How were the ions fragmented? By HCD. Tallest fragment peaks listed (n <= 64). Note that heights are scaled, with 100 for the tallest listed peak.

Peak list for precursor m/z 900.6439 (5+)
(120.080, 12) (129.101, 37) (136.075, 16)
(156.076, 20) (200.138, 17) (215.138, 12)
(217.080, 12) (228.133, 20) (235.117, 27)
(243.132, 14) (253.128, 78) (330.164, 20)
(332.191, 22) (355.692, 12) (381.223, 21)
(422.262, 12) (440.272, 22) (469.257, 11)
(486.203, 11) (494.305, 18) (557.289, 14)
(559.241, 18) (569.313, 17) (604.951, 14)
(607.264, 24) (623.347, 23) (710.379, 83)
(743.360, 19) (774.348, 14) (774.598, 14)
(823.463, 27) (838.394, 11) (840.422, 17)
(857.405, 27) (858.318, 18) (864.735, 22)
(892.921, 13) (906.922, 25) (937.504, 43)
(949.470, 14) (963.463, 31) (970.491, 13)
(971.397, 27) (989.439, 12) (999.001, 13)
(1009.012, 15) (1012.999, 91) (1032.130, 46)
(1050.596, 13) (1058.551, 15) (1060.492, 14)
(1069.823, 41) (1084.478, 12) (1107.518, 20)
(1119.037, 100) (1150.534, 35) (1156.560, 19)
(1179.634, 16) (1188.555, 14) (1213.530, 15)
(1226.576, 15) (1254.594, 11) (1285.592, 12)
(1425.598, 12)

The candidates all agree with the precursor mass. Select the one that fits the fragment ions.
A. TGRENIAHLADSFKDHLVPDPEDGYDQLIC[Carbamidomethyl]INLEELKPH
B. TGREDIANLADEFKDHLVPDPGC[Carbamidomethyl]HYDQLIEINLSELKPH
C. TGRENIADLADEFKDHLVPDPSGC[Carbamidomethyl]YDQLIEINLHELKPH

Answer: B (TGREDIANLADEFKDHLVPDPGC[Carbamidomethyl]HYDQLIEINLSELKPH).

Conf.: 99%
Interpreted peaks: {"156.076": "y1", "253.128": "y2", "381.223": "y3", "494.305": "y4", "623.347": "y5", "710.379": "y6", "355.692": "y6 2+", "823.463": "y7", "937.504": "y8", "469.257": "y8 2+", "1050.596": "y9", "1179.634": "y10", "559.241": "b5", "743.360": "b7", "857.405": "b8", "970.491": "b9", "1156.560": "b11", "1285.592": "b12", "838.394": "b15 2+", "906.922": "b16 2+", "604.951": "b16 3+", "963.463": "b17 2+", "1012.999": "b18 2+", "1119.037": "b20 2+", "989.439": "b26 3+", "1032.130": "b27 3+", "1069.823": "b28 3+", "1107.518": "b29 3+", "1150.534": "b30 3+", "235.117": "y2-H2O", "200.138": "internal NL-CO", "215.138": "internal IE-CO", "217.080": "internal SE", "228.133": "internal NL", "243.132": "internal IE", "330.164": "internal LSE", "120.080": "immonium F", "136.075": "immonium Y"}